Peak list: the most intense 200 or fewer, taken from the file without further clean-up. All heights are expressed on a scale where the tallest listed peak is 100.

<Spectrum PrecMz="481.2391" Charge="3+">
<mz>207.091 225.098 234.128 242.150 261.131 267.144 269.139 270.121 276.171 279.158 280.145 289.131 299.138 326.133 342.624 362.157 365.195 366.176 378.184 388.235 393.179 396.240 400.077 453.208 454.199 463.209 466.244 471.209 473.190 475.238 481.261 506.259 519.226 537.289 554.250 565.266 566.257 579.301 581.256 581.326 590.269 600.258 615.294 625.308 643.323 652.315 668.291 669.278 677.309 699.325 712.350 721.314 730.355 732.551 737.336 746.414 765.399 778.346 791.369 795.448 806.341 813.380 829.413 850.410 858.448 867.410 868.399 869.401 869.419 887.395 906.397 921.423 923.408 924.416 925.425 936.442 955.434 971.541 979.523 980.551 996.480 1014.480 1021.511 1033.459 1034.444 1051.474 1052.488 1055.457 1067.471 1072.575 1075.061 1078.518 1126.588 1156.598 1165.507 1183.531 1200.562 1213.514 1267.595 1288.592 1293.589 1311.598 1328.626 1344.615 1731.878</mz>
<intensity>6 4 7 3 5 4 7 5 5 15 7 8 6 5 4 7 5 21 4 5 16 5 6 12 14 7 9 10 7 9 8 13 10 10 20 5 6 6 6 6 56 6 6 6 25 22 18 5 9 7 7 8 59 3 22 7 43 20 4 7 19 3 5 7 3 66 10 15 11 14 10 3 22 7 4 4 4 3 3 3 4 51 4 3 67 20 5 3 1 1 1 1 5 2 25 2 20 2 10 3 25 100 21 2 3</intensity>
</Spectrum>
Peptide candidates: {"LQWFHSHLDMK": "almost certain, 99%"}
Mods: none
Theoretical neutral mass: 1440.6972 Da
Mass error: -1.2 ppm
Intensity explained: 36%
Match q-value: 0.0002
Source protein: Translation machinery-associated protein 16 (Tma16, Q9CR02)
Position in protein: 55-65
Species: Mus musculus
Peaks accounted for: 242.15 is b2; 261.13 is y2-NH3; 362.16 is int. HSH; 366.18 is int. HLD; 393.18 is y3; 453.21 is int. SHLD; 475.24 is precursor-H2O(3+); 506.26 is y4; 625.31 is y5-H2O; 643.32 is y5; 712.35 is b5; 730.36 is y6; 867.41 is y7; 936.44 is b7; 996.48 is y8-H2O; 1014.48 is y8; 1183.53 is y9-NH3; 1200.56 is y9; 1311.60 is y10-NH3; 1328.63 is y10

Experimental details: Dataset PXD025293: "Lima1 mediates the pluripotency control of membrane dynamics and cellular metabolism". The specimen is from Mus musculus. Experimental condition: treatment: proximity-dependent biotinylation of Lima1 interactors; extract: anti-biotin antibody enrichment of biotinylated peptides. Proteins were digested with trypsin. Data were collected on timsTOF Pro. Where isotope peaks gave a fragment's charge, it was converted to its singly charged m/z.